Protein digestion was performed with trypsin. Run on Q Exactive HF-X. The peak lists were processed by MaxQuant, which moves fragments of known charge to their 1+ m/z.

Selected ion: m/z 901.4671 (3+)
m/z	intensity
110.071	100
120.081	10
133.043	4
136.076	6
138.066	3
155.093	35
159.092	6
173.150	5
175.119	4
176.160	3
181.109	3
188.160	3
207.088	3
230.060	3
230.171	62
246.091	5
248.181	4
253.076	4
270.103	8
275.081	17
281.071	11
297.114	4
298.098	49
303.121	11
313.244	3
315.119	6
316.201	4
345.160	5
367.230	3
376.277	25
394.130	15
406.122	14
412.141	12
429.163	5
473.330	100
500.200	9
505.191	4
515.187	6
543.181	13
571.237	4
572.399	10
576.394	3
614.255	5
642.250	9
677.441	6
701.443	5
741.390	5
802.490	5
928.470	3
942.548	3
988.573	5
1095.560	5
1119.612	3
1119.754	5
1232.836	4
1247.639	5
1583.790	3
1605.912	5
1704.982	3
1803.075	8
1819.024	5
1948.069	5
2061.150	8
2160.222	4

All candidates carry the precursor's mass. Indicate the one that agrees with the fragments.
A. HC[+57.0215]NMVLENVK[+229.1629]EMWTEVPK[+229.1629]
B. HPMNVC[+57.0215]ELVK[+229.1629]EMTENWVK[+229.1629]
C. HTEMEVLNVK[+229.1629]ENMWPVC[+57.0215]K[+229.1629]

A
b and y ions matched in the spectrum: 18 for A, 1 for B and 1 for C.

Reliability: 99%
Matched peaks:
mz,ion
376.28,y1
473.33,y2
572.40,y3
701.44,y4
802.49,y5
988.57,y6
1119.61,y7
1605.91,y9
1704.98,y10
1819.02,y11
1948.07,y12
2061.15,y13
2160.22,y14
298.10,b2
412.14,b3
543.18,b4
642.25,b5
1583.79,b11
394.13,b3-18
270.10,a2
515.19,a4
614.26,a5
246.09,internal-NM
275.08,internal-C[+57.0215]N
345.16,internal-NMV
406.12,internal-C[+57.0215]NM
505.19,internal-C[+57.0215]NMV
110.07,Imm-H
133.04,Imm-C(cam)
159.09,Imm-W
230.17,tag ion